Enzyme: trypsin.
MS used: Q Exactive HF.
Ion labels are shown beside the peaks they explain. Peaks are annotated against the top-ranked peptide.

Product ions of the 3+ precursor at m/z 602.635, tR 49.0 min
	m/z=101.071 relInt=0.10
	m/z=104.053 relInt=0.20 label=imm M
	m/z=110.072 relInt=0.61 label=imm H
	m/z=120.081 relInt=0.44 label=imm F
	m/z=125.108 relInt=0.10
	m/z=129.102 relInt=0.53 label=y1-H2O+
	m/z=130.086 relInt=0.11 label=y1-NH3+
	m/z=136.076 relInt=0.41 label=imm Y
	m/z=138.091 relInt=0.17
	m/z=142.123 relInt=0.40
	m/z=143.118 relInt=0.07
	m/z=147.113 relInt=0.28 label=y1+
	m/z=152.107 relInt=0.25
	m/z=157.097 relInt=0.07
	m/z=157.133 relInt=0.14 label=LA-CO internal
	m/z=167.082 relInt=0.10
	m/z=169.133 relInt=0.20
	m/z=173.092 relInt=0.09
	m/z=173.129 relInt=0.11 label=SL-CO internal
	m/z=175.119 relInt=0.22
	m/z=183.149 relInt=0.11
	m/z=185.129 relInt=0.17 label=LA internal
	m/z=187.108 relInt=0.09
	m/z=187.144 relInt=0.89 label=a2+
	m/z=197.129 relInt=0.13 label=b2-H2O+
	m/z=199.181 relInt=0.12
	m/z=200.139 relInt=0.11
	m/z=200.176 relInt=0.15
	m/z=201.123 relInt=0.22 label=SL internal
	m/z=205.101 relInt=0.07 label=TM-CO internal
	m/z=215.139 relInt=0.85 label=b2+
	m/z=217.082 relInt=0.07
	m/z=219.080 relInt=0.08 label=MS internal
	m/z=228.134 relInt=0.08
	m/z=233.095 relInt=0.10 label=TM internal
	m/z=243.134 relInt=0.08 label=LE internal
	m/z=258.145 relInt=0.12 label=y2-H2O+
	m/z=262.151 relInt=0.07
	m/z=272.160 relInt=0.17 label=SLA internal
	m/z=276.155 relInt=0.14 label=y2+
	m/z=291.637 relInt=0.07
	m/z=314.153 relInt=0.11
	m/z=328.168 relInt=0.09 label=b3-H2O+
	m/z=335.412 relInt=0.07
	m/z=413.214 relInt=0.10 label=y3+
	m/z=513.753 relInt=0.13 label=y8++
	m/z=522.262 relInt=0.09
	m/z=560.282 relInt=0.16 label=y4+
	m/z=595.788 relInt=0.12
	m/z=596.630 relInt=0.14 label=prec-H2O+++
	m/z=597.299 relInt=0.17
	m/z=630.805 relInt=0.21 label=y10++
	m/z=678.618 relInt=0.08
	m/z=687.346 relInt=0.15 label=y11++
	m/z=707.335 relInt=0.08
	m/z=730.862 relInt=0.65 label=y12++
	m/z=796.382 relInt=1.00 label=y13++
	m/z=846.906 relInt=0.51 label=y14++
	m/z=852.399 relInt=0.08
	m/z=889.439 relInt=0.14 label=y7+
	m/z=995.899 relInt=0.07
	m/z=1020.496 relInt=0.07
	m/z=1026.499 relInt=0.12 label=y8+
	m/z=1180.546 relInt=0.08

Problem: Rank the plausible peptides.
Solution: LTMSLAYHSLEFHEK
P(correct): 99%

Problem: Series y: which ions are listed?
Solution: y1, y2, y3, y4, y7, y8, y10, y11, y12, y13 and y14.